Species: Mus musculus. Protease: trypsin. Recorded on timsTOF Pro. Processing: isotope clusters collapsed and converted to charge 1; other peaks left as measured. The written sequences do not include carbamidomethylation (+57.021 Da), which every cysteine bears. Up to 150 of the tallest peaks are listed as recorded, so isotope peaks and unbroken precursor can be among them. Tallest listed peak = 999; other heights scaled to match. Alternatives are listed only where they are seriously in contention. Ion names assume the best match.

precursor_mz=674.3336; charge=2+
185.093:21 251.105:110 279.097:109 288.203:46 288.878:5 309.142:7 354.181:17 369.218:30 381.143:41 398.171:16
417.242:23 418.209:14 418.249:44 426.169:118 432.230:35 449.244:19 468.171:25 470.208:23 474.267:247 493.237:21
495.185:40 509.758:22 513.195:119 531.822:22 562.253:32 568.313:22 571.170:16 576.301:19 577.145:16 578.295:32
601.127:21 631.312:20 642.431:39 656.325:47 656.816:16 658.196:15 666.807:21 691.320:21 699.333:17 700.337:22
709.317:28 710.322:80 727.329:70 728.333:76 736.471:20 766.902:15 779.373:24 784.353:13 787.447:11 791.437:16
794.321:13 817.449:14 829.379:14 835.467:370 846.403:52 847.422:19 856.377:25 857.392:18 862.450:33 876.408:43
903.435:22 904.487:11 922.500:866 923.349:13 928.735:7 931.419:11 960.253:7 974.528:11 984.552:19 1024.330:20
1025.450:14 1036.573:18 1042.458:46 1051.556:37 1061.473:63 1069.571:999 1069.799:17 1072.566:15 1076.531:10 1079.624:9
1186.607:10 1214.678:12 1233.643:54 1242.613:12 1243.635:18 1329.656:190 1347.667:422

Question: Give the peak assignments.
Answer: 288.20 (y2 +IR) | 417.24 (y3 +E) | 474.27 (y4 +G) | 835.47 (y6 +K[hydroxyisobutyryl]F) | 922.50 (y7 +S) | 1069.57 (y8 +F) | 279.10 (b2 +DY) | 426.17 (b3 +F) | 513.20 (b4 +S) | 727.33 (b5 +K[hydroxyisobutyryl]) | 931.42 (b7 +FG) | 817.45 (y6-H2O) | 904.49 (y7-H2O) | 1051.56 (y8-H2O) | 495.19 (b4-H2O) | 709.32 (b5-H2O) | 1042.46 (b8-H2O) | 251.11 (a2) | 398.17 (a3) | 699.33 (a5)

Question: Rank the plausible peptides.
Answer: DYFSK[hydroxyisobutyryl]FGEIR (0.90)